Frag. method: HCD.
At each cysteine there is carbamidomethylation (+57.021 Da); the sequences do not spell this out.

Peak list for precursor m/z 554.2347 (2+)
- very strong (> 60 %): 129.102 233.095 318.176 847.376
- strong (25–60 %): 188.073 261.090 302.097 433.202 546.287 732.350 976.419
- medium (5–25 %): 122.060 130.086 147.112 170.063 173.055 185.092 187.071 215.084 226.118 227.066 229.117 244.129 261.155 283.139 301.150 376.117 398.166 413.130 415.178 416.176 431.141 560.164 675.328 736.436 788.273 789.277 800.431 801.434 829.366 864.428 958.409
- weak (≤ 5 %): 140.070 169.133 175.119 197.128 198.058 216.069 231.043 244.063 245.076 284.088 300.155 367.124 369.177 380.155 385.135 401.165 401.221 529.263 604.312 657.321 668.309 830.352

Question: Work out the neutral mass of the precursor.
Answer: 1106.455 Da, calculated as (m/z − 1.00728) × 2.

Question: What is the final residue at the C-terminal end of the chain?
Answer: Lysine, written K.

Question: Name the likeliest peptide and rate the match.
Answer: MEDGEIDGNK (confident, 99%)

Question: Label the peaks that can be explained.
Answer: 147.112 y(1) | 261.155 y(2) | 318.176 y(3) | 433.202 y(4) | 546.287 y(5) | 675.328 y(6) | 732.350 y(7) | 847.376 y(8) | 976.419 y(9) | 261.090 b(2) | 376.117 b(3) | 129.102 y(1)-H2O | 130.086 y(1)-NH3 | 244.129 y(2)-NH3 | 301.150 y(3)-NH3 | 416.176 y(4)-NH3 | 529.263 y(5)-NH3 | 657.321 y(6)-H2O | 829.366 y(8)-H2O | 830.352 y(8)-NH3 | 958.409 y(9)-H2O | 233.095 a(2) | 173.055 DG internal | 187.071 GE internal | 227.066 ED-H2O internal | 229.117 ID internal | 245.076 ED internal | 284.088 EDG-H2O internal | 300.155 GEI internal | 302.097 EDG internal | 415.178 DGEI internal | 431.141 EDGE internal